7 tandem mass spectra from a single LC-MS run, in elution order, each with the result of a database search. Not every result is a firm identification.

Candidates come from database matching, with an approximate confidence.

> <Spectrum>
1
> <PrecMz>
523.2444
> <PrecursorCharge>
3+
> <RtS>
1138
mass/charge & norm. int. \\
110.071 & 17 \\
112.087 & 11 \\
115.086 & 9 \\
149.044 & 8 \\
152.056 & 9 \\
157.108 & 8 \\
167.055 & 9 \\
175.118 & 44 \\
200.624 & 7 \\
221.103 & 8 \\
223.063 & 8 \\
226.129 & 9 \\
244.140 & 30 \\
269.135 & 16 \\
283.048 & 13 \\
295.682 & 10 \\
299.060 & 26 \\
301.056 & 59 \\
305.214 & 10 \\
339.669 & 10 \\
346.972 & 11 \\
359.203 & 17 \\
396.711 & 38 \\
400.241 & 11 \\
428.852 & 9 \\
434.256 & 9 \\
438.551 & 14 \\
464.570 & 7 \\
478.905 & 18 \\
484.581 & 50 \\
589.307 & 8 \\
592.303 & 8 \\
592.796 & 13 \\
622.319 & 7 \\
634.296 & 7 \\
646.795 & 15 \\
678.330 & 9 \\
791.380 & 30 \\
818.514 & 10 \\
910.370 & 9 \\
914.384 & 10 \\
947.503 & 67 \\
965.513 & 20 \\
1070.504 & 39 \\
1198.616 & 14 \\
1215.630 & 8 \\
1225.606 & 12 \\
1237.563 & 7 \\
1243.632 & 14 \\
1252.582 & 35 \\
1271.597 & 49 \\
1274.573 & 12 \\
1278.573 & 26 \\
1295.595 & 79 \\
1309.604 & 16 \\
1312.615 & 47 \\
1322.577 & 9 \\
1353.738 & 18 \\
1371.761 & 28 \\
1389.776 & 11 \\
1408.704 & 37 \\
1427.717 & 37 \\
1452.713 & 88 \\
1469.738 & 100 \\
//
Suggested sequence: (tmtpro)-ERSDYDRS(ph)R - good, 90%
Modifications: a TMTpro tag on the N-terminus and phosphorylation on S8
Intensity explained: 17%
Taxon: Mus musculus
Precursor neutral mass: 1566.711 Da
Ions assigned: R-NH3 immonium at 112.09; y1-H2O at 157.11; y1 at 175.12; y3-H3PO4++ at 200.62; y2-H3PO4 at 244.14; b2++ at 295.68; intact tag at 305.21; y5-H3PO4++ at 339.67; b4++ at 396.71; y3-H3PO4 at 400.24; b1 at 434.26; y5-H3PO4 at 678.33; b6 at 1070.50

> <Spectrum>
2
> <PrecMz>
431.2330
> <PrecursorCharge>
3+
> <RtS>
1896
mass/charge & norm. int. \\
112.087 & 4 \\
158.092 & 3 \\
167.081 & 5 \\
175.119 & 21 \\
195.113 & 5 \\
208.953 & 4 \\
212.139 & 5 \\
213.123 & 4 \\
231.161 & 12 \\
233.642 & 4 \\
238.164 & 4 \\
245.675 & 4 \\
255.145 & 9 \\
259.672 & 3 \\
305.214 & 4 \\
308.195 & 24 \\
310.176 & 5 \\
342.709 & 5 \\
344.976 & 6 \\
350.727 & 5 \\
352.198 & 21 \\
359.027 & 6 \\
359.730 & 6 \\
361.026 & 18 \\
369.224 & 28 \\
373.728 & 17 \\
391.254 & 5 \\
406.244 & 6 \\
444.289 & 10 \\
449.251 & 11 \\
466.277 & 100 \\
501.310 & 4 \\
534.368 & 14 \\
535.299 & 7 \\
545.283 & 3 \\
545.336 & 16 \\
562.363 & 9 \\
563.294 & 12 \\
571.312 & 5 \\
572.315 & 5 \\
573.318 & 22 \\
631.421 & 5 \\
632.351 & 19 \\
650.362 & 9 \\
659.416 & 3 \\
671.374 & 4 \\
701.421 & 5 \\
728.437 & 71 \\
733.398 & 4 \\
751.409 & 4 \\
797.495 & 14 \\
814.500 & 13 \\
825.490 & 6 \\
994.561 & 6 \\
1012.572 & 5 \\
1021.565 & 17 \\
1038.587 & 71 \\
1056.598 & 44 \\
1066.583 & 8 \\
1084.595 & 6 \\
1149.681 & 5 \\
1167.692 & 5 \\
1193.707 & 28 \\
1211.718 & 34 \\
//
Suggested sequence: (tmtpro)-RTPS(ph)PPPR - firm, 99%
Modifications: a TMTpro tag on the N-terminus and phosphorylation on S4
Intensity explained: 45%
Taxon: Mus musculus
Precursor neutral mass: 1290.677 Da
Ions assigned: R-NH3 immonium at 112.09; y1-NH3 at 158.09; y1 at 175.12; int(PP) at 195.11; b1++ at 231.16; y4++ at 233.64; y2-NH3 at 255.15; intact tag at 305.21; y3-NH3 at 352.20; y3 at 369.22; y4-NH3 at 449.25; y4 at 466.28; a2 at 534.37; y5-H3PO4 at 535.30; b2-NH3 at 545.34; b2 at 562.36; a3 at 631.42; y6-H3PO4 at 632.35; b3 at 659.42; b4-H3PO4 at 728.44; y7-H3PO4 at 733.40; b5-H3PO4 at 825.49

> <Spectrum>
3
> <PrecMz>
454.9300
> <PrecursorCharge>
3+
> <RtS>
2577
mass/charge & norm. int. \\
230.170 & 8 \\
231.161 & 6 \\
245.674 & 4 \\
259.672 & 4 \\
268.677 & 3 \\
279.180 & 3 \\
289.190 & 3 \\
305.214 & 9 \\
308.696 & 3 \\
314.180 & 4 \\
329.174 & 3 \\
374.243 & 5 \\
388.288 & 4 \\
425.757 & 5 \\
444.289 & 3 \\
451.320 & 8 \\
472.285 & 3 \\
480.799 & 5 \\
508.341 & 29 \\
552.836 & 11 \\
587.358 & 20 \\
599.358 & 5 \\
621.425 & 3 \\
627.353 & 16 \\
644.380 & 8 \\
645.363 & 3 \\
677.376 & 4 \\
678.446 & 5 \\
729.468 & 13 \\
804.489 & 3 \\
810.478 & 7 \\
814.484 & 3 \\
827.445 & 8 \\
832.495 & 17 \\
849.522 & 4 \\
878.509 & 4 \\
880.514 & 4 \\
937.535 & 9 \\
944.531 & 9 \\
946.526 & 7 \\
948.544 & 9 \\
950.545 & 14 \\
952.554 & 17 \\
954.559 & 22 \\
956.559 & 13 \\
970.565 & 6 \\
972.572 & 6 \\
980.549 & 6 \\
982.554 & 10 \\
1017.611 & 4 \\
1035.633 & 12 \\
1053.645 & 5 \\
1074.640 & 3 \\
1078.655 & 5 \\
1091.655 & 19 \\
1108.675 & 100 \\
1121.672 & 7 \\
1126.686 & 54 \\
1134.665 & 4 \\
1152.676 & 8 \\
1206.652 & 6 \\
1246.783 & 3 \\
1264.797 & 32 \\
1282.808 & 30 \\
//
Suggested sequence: (tmtpro)-RGS(ph)GLGK(tmtpro) - firm, 99%
Modifications: a TMTpro tag on the N-terminus, phosphorylation on S3 and a TMTpro tag on K7
Intensity explained: 14%
Taxon: Mus musculus
Precursor neutral mass: 1361.768 Da
Ions assigned: b1++ at 231.16; b2++ at 259.67; intact tag at 305.21; y1 at 451.32; y2 at 508.34; b3-H3PO4 at 587.36; y3 at 621.43; b4-H3PO4 at 644.38; y4 at 678.45; y6-H3PO4 at 804.49; b6-H3PO4 at 814.48

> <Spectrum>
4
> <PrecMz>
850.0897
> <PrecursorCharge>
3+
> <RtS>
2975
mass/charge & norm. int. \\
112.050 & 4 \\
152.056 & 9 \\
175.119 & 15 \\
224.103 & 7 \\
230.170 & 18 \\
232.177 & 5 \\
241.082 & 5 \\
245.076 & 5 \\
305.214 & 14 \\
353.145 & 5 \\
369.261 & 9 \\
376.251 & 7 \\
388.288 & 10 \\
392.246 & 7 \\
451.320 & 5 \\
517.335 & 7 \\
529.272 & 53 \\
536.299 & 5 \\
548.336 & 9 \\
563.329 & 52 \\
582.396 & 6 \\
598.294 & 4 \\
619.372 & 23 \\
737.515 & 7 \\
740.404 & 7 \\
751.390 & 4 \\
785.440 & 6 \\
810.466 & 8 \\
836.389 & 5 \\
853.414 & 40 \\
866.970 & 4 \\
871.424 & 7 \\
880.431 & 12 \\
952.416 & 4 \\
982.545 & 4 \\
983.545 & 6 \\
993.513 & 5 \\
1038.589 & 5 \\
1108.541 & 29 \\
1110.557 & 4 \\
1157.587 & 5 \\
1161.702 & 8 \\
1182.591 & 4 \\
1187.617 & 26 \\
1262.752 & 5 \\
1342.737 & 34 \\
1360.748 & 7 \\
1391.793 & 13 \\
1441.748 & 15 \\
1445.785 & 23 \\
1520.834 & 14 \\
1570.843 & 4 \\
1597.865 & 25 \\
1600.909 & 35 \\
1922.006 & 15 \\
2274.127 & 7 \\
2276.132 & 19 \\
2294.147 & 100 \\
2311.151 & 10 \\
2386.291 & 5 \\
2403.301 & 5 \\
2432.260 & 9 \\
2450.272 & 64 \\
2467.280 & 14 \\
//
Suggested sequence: (tmtpro)-SGSSQELDGK(tmtpro)PSAS(ph)PQER - firm, 98%
Modifications: a TMTpro tag on the N-terminus, a TMTpro tag on K10 and phosphorylation on S14
Intensity explained: 29%
Taxon: Mus musculus
Precursor neutral mass: 2547.247 Da
Ions assigned: y1 at 175.12; intact tag at 305.21; b1 at 392.25; y4 at 529.27; b3 at 536.30; y5-H3PO4 at 598.29; b5 at 751.39; y8-H3PO4 at 853.41; b6 at 880.43; b7 at 993.51; b8 at 1108.54; y10-H3PO4 at 1342.74; y12-H3PO4 at 1570.84; b10 at 1597.87; b14-H3PO4 at 1922.01

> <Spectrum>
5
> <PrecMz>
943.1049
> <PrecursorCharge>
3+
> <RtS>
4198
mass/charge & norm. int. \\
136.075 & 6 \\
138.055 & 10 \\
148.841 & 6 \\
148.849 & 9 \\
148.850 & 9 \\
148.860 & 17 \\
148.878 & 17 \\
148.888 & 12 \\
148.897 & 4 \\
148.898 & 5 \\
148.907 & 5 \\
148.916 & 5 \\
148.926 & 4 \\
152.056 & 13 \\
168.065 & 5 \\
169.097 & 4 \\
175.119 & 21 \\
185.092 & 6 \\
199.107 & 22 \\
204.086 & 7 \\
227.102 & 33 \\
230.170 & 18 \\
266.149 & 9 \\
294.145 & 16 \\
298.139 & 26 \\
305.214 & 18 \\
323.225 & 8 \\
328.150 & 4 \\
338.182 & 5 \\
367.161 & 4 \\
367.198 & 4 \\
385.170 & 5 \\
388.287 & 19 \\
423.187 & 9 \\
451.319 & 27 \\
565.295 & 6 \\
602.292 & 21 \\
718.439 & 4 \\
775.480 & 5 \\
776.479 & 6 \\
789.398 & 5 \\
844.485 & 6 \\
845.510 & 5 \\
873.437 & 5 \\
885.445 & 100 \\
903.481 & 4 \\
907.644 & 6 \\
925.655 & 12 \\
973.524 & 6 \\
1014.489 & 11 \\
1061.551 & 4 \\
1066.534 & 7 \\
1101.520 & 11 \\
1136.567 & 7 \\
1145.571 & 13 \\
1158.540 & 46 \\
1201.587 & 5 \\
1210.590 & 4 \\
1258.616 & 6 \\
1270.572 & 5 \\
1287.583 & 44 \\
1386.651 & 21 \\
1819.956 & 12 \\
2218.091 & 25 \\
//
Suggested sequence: (ac)-AT(ph)PEASGSGEK(tmtpro)VEGSEPSVTYYR - fair, 75%; (ac)-ATPEASGS(ph)GEK(tmtpro)VEGSEPSVTYYR - speculative, 15%; (ac)-ATPEAS(ph)GSGEK(tmtpro)VEGSEPSVTYYR - speculative, 10%
Localization is not certain.
Taxon: Mus musculus
Precursor neutral mass: 2826.293 Da
Ions assigned, taking the likeliest candidate: Y immonium at 136.08; y1 at 175.12; int(PS) at 185.09; int(PE-CO) at 199.11; int(PE) at 227.10; b3-H3PO4 at 294.15; int(PEA) at 298.14; intact tag at 305.21; y2 at 338.18; int(PEAS) at 385.17; b4-H3PO4 at 423.19; y4 at 602.29; int(GEK(tmtpro)V) at 718.44; y7 at 885.45; y8 at 1014.49; y17-NH3++ at 1066.53; y9 at 1101.52; y10 at 1158.54; y21-NH3++ at 1258.62; y11 at 1287.58; y12 at 1386.65; y18-H2O at 2218.09

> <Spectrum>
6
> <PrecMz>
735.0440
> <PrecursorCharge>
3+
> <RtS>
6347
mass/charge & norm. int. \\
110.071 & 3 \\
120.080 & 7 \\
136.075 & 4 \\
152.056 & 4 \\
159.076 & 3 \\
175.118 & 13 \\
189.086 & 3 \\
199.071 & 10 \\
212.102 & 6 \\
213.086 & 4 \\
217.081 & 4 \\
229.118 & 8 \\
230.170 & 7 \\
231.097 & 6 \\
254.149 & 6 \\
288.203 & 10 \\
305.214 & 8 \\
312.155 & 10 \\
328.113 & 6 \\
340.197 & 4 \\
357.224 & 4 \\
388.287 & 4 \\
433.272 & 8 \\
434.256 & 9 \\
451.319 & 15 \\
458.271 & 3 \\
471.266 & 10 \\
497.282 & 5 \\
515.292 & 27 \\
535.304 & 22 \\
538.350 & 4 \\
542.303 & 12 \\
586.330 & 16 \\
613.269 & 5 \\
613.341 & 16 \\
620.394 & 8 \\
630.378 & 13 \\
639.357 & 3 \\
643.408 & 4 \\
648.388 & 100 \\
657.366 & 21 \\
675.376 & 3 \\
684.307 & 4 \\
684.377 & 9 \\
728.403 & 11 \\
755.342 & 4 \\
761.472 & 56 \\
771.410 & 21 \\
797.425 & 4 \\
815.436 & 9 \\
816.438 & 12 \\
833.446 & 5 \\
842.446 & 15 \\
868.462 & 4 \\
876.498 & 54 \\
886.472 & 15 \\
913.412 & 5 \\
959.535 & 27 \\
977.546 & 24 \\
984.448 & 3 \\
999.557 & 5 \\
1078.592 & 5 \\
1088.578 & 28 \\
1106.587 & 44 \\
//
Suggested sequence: (tmtpro)-ETLLDTELASAAAGTS(ph)LR - good, 95%
Modifications: a TMTpro tag on the N-terminus and phosphorylation on S16
Intensity explained: 74%
Taxon: Mus musculus
Precursor neutral mass: 2202.110 Da
Ions assigned: int(AS) at 159.08; y1 at 175.12; int(DT-CO) at 189.09; int(DT-H2O) at 199.07; int(TE-H2O) at 213.09; int(DT) at 217.08; int(LD) at 229.12; int(TE) at 231.10; y2 at 288.20; intact tag at 305.21; y3-H3PO4 at 357.22; b1 at 434.26; y4-H3PO4 at 458.27; y5-H3PO4 at 515.29; b2 at 535.30; y6-H3PO4 at 586.33; y5 at 613.27; a3 at 620.39; b3-H2O at 630.38; b3 at 648.39; y7-H3PO4 at 657.37; y6 at 684.31; y8-H3PO4 at 728.40; y7 at 755.34; b4 at 761.47; y9-H3PO4 at 815.44; b5 at 876.50; y10-H3PO4 at 886.47; y9 at 913.41; b6-H2O at 959.54; b6 at 977.55; y10 at 984.45; y11-H3PO4 at 999.56; a7 at 1078.59; b7-H2O at 1088.58; b7 at 1106.59

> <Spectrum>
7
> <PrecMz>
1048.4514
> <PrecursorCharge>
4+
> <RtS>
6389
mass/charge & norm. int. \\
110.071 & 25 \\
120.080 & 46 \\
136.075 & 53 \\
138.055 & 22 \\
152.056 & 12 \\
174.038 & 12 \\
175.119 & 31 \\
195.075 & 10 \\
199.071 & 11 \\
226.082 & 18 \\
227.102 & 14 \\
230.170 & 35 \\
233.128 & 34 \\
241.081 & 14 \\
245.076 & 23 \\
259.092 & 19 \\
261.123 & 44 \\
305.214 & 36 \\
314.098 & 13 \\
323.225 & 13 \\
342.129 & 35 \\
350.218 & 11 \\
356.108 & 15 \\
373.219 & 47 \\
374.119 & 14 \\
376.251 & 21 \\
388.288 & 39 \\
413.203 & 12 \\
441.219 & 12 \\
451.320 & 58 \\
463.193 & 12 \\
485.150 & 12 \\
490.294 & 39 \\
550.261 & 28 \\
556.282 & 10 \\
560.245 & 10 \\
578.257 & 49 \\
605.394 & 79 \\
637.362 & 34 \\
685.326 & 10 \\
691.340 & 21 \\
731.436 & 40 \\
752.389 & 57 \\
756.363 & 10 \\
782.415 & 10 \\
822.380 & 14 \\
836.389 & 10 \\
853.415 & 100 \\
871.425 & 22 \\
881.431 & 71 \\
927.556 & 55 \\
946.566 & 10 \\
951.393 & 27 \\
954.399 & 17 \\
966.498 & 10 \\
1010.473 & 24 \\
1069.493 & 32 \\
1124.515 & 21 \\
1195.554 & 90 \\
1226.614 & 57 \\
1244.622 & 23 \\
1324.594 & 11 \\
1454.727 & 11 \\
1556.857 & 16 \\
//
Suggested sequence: (tmtpro)-ANFDEENAYFEDEEEDSSNVDLPYIPAENS(ph)PTR - firm, 99%
Modifications: a TMTpro tag on the N-terminus and phosphorylation on S30
Intensity explained: 55%
Taxon: Mus musculus
Precursor neutral mass: 4189.776 Da
Ions assigned: F immonium at 120.08; Y immonium at 136.08; y1 at 175.12; int(PY-CO) at 233.13; int(EE-H2O) at 241.08; int(DE) at 245.08; int(EE) at 259.09; int(PY) at 261.12; intact tag at 305.21; int(DEE-H2O) at 356.11; y3 at 373.22; int(DEE) at 374.12; b1 at 376.25; b2 at 490.29; y5-H3PO4 at 556.28; b3 at 637.36; y6-H3PO4 at 685.33; b4 at 752.39; y7-H3PO4 at 756.36; y8-H3PO4 at 853.42; b5 at 881.43; y8 at 951.39; y9-H3PO4 at 966.50; b6 at 1010.47; b7 at 1124.52; b8 at 1195.55; y11-H3PO4 at 1226.61; y11 at 1324.59; y13-H3PO4 at 1454.73

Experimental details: Biological source: Mus musculus. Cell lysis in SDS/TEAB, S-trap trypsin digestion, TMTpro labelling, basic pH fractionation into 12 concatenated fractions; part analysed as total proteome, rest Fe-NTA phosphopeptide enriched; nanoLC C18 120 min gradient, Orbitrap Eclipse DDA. Sample details: material: chondrocytes; extract: phosphopeptide enriched (Fe-NTA); fraction: 03. The proteins had been digested by trypsin.